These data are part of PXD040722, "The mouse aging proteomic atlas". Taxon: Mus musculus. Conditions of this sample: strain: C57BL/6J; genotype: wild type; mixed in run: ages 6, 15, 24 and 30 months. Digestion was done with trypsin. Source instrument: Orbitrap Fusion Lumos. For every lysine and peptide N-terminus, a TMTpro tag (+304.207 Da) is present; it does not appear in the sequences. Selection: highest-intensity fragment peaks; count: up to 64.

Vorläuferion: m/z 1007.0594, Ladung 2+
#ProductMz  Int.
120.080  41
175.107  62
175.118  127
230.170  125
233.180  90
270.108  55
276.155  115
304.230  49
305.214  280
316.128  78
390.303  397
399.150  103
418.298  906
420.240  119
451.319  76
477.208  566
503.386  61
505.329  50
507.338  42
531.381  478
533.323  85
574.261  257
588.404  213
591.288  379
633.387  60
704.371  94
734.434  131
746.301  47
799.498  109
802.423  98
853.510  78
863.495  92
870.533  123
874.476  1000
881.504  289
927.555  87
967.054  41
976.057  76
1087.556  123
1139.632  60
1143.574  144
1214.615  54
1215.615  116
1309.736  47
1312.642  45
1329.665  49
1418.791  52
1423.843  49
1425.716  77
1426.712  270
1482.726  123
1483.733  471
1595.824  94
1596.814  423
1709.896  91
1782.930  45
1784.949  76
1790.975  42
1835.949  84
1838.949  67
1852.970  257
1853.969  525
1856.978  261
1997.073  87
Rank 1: LLGPNAGPDGLIPW[Dioxidation]TR 85%
Mods: dioxidation on W14; Chemical formula: C85[13C]7H146N22[15N]2O26; Calculated mass: 2012.1016 Da; Precursor mass error: +1.3 ppm; Explained intensity: 54%; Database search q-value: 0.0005; Protein's organism: Mus musculus; Precursor neutral mass: 2012.104 Da
Peak labels: 175.118 y1 | 270.108 internal-GPD | 305.214 whole tag | 316.128 internal-PW[Dioxidation] | 390.303 a1 | 418.298 b1 | 477.208 y3-NH3 | 503.386 a2 | 531.381 b2 | 574.261 y4-NH3 | 588.404 b3 | 591.288 y4 | 704.371 y5 | 799.498 b5 | 853.510 b6-NH3 | 870.533 b6 | 874.476 y7 | 927.555 b7 | 1139.632 b9 | 1143.574 y10 | 1214.615 y11 | 1309.736 b11 | 1425.716 y13 | 1482.726 y14 | 1595.824 y15